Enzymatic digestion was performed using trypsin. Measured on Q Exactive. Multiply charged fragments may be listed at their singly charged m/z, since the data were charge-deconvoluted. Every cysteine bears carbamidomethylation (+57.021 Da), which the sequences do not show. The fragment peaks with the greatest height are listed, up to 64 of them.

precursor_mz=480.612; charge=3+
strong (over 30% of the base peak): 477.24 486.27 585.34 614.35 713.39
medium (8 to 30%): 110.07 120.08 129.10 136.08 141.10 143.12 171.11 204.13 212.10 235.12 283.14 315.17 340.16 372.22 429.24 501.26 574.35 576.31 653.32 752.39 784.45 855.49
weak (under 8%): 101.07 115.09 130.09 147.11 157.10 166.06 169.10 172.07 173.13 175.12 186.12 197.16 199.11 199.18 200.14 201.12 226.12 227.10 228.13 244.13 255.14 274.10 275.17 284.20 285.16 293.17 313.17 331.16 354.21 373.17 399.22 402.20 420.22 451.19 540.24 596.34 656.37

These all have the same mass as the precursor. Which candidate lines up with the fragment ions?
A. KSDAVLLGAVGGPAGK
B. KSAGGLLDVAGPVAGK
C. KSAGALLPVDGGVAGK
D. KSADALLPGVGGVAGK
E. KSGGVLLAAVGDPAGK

A, sequence KSDAVLLGAVGGPAGK.

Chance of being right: 98%
Fragment annotation:
y1 +K	147.11
y2 +G	204.13
y3 +A	275.17
y4 +P	372.22
y5 +G	429.24
y6 +G	486.27
y7 +V	585.34
y7²⁺	293.17
y8 +A	656.37
y9 +G	713.39
b3 +KSD	331.16
b4 +A	402.20
b5 +V	501.26
b6 +L	614.35
b8 +LG	784.45
b9 +A	855.49
y1-H2O	129.10
y1-NH3	130.09
y2-H2O	186.12
y4-H2O	354.21
b2-NH3	199.11
b6-H2O	596.34
int(PA-CO)	141.10
int(AV-CO)	143.12
int(VG)	157.10
int(PA)	169.10
int(AV)	171.11
int(GGP)	212.10
int(GPA)	226.12
int(GAV)	228.13
int(SDA)	274.10
int(GGPA)	283.14
int(AVL)	284.20
int(GAVG)	285.16
int(SDAV)	373.17
int(DAVL)	399.22